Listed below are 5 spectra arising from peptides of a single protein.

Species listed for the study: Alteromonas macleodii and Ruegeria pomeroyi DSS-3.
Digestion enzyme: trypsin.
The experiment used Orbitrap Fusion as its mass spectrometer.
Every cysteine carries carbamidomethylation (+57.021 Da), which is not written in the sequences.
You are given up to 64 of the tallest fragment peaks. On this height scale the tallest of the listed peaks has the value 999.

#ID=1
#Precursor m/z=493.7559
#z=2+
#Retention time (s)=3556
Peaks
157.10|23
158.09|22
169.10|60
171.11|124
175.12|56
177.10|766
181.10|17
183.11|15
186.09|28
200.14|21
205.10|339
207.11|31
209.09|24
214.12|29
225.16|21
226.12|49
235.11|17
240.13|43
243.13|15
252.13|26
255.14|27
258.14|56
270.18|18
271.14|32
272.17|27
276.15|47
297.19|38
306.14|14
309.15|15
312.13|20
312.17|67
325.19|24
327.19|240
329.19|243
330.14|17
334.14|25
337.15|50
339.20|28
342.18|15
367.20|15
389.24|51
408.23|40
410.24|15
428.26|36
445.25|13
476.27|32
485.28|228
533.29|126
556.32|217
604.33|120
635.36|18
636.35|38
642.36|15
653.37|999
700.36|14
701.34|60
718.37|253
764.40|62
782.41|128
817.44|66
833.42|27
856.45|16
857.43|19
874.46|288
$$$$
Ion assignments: y1 = 175.12 | y2 = 272.17 | y3 = 329.19 | y4 = 428.26 | y5 = 485.28 | y6 = 556.32 | y7 = 653.37 | y7²⁺ = 327.19 | y8 = 782.41 | b2 = 205.10 | b3 = 334.14 | y1-NH3 = 158.09 | y2-NH3 = 255.14 | y3-NH3 = 312.17 | y7-NH3 = 636.35 | y8-H2O = 764.40 | a2 = 177.10 | a3 = 306.14 | internal GV = 157.10 | internal PA = 169.10 | internal GVG = 214.12 | internal PAG = 226.12 | internal PAGV = 325.19
Plausible peptides:
1) GFEPAGVGPR | firm, 99%
Probably mixed in: IGVNAGSLEK, charge 2, m/z 494.28; its peaks: b2 = 171.11 | b3 = 270.18 | y2 = 276.15 | y3 = 389.24 | y4 = 476.27 | y5 = 533.29 | y6 = 604.33 | y7 = 718.37 | y8 = 817.44 | y9 = 874.46

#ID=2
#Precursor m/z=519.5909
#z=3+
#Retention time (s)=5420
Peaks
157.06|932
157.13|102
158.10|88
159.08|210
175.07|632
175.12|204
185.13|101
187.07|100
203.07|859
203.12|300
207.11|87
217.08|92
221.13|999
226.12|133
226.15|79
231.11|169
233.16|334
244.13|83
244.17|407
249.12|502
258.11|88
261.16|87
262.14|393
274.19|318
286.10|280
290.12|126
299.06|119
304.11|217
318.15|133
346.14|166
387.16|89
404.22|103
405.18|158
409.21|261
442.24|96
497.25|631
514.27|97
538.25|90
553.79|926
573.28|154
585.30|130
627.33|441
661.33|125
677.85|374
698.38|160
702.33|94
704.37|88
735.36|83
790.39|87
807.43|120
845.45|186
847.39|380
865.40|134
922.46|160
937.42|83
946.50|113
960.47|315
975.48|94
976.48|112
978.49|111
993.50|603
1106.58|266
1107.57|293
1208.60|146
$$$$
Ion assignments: y2 = 262.14 | y3 = 409.21 | y4 = 538.25 | y6 = 807.43 | y6²⁺ = 404.22 | y7 = 922.46 | y8 = 993.50 | y8²⁺ = 497.25 | y9 = 1106.58 | y9²⁺ = 553.79 | y10²⁺ = 627.33 | y11²⁺ = 677.85 | y12²⁺ = 735.36 | b2 = 203.07 | b3 = 304.11 | y2-H2O = 244.13 | y8-H2O = 975.48 | b3-H2O = 286.10 | a2 = 175.07 | internal IA-CO = 157.13 | internal AD-CO = 159.08 | internal IA = 185.13 | internal AD = 187.07 | internal DT = 217.08 | internal TF-CO = 221.13 | internal TF-H2O = 231.11 | internal FI-CO = 233.16 | internal TF = 249.12 | internal FI = 261.16 | y8-H2O+i = 976.48
Plausible peptides:
1) SDTFIADRIEFDK | firm, 99%

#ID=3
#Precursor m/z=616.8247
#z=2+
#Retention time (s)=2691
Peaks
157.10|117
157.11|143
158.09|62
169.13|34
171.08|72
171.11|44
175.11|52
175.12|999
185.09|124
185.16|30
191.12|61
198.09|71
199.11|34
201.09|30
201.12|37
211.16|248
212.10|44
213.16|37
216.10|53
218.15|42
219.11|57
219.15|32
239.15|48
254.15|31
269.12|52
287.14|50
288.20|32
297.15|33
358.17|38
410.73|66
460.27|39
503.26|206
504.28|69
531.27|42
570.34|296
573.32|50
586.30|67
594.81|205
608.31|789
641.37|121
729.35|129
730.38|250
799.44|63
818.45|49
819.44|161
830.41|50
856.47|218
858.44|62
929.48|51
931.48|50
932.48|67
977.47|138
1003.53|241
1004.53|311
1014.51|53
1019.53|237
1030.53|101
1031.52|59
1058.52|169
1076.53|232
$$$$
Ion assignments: y1 = 175.12 | y4 = 503.26 | y6 = 729.35 | y7 = 830.41 | y8 = 977.47 | y9 = 1076.53 | b4 = 504.28 | b6 = 730.38 | b7 = 858.44 | b8 = 929.48 | b9 = 1058.52 | y1-H2O = 157.11 | y1-NH3 = 158.09 | y2-NH3 = 287.14 | y3-NH3 = 358.17 | b2-NH3 = 239.15 | parent-NH3²⁺ = 608.31 | internal TP-CO = 171.11 | internal TP = 199.11 | internal AE = 201.09
Plausible peptides:
1) RVFTPEQAER | firm, 99%
Probably mixed in: QSYGGTAPAQVR, charge 2, m/z 617.81; its peaks: b2 = 216.10 | y5 = 570.34 | y6 = 641.37 | y8 = 799.44 | y10 = 1019.53

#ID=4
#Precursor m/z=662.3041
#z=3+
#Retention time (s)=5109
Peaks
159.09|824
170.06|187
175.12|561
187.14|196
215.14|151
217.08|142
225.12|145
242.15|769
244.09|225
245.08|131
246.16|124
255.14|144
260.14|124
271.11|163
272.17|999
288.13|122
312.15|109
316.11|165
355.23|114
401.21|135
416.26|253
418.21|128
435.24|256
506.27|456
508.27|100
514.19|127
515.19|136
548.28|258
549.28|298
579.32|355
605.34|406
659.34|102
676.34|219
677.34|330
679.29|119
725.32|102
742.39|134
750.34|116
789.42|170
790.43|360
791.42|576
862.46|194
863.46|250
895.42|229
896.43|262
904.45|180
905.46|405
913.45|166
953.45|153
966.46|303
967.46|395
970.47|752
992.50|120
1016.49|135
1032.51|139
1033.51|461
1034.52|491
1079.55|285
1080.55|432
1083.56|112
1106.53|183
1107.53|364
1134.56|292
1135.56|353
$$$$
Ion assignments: y1 = 175.12 | y2 = 246.16 | y4 = 416.26 | y5 = 579.32 | y6 = 742.39 | y8 = 913.45 | y9 = 970.47 | y10 = 1083.56 | b2 = 244.09 | y8-NH3 = 896.43 | y9-NH3 = 953.45
Plausible peptides:
1) DQSNGVDDAIGGNYYAVAR | firm, 99%

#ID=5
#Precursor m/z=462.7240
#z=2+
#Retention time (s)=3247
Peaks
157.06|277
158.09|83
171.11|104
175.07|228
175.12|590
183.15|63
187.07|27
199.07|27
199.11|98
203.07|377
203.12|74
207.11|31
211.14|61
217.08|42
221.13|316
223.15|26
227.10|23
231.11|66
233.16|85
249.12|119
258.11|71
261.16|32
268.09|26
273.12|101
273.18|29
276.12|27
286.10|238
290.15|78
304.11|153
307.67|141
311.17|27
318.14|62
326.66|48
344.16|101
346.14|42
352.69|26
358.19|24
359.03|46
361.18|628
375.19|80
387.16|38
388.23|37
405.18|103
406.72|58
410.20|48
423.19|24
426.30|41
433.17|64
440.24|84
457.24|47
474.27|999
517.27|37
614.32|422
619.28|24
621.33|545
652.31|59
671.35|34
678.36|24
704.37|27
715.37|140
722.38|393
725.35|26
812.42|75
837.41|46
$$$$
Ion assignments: y1 = 175.12 | y2 = 290.15 | y3 = 361.18 | y4 = 474.27 | y5 = 621.33 | y5²⁺ = 311.17 | y6 = 722.38 | y7 = 837.41 | b2 = 203.07 | b3 = 304.11 | y1-NH3 = 158.09 | y2-NH3 = 273.12 | y3-NH3 = 344.16 | y4-NH3 = 457.24 | y6-H2O = 704.37 | y6-H2O²⁺ = 352.69 | y7-H2O²⁺ = 410.20 | b3-H2O = 286.10 | b4-H2O = 433.17 | a2 = 175.07 | a3 = 276.12 | internal AD = 187.07 | internal DT-H2O = 199.07 | internal DT = 217.08 | internal TF-CO = 221.13 | internal TF-H2O = 231.11 | internal FI-CO = 233.16 | internal TF = 249.12 | internal FI = 261.16
Plausible peptides:
1) SDTFIADR | firm, 99%

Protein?
Outer membrane protein assembly factor BamA (bamA, Q5LSU6, Ruegeria pomeroyi).

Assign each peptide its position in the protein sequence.
RVFTPEQAER (144-153), SDTFIADR (232-239), SDTFIADRIEFDK (232-244), GFEPAGVGPR (669-678), DQSNGVDDAIGGNYYAVAR (679-697).

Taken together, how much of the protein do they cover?
Residue count: 52 covered of 787 total (7%).